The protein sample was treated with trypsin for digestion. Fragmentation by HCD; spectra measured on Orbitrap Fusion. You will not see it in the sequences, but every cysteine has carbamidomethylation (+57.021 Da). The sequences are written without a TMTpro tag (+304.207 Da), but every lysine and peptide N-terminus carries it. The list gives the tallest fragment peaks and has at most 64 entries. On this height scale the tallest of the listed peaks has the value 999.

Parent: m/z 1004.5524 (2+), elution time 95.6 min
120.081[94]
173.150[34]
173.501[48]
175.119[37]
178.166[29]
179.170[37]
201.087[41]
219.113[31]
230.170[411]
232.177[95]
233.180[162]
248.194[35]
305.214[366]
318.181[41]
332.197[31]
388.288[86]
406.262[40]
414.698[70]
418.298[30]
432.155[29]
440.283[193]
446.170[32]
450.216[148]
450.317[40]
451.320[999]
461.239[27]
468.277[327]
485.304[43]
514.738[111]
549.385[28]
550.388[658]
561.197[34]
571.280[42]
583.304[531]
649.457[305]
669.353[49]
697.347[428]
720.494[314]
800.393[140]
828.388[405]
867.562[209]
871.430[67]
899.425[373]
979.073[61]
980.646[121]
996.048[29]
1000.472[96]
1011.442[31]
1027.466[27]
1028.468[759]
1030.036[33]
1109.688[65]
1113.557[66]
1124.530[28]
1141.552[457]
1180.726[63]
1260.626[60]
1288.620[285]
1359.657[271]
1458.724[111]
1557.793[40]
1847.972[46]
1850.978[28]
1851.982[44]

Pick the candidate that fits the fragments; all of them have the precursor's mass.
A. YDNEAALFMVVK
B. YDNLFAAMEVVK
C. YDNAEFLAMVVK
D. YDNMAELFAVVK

The peptide is YDNMAELFAVVK (D).

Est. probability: 99%
Labelled peaks:
451.320,y1
1028.468,b6
550.388,y2
583.304,b2
1141.552,b7
697.347,b3
828.388,b4
899.425,b5
305.214,whole tag
468.277,b1
720.494,y4
649.457,y3
1288.620,b8
1359.657,b9
867.562,y5
440.283,a1
800.393,a4
980.646,y6
1458.724,b10
1000.472,a6
120.081,F immonium
871.430,a5
1113.557,a7
1109.688,y7
1180.726,y8
1260.626,a8
669.353,a3
318.181,int FAV
201.087,int AE
1557.793,b11
446.170,int NMAE
219.113,int FA
1011.442,b6-NH3
332.197,int LFA
432.155,int DNMA
996.048,prec-NH3 2+
1124.530,b7-NH3
461.239,int AELF